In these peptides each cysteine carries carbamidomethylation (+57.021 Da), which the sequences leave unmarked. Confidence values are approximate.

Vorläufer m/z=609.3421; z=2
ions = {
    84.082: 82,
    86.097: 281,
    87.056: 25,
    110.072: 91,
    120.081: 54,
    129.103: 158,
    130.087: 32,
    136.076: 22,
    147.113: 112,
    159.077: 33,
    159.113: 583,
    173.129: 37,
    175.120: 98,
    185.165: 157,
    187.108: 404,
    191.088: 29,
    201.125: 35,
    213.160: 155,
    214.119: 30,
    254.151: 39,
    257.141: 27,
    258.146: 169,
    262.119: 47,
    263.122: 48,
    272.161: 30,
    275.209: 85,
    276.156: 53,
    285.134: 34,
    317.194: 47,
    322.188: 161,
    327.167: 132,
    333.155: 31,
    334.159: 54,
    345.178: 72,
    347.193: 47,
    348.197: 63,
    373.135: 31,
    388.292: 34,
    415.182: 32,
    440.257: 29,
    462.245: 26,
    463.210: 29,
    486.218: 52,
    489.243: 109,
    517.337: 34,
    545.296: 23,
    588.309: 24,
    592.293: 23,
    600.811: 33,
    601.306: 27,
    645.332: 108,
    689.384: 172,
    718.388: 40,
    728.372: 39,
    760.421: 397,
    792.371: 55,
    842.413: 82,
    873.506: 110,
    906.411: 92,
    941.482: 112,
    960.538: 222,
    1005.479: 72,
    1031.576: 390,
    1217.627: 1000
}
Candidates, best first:
  SVASIAGDEIKK, probability 99%
Mods: none; Formula: C52H92N14O19; Mass error: +2.7 ppm; Share of listed intensity explained: 54%; Protein's organism: Streptomyces rimosus; Neutral mass: 1216.670 Da; Stretches of unproven order: S1-V2, G7-D8
Peak labels: y1+ = 147.113; y2+ = 275.209; y3+ = 388.292; y4+ = 517.337; y6+ = 689.384; y7+ = 760.421; y8+ = 873.506; y9+ = 960.538; y10+ = 1031.576; b2+ = 187.108; b3+ = 258.146; b4+ = 345.178; y1-H2O+ = 129.103; y1-NH3+ = 130.087; b4-H2O+ = 327.167; b5-H2O+ = 440.257; a2+ = 159.113; internal AS = 159.077; internal SI-CO = 173.129; internal SI = 201.125; internal ASI-H2O = 254.151; internal ASI = 272.161; internal AGDE = 373.135; internal GDEI = 415.182; immonium K-NH3 = 84.082; immonium L/I = 86.097

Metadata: The sample material stems from Streptomyces rimosus subsp. rimosus. Sample details: material: cells. Digestion protease: trypsin. Instrument for these spectra: Q Exactive HF. The software merged each recognised isotope cluster into one peak at charge 1.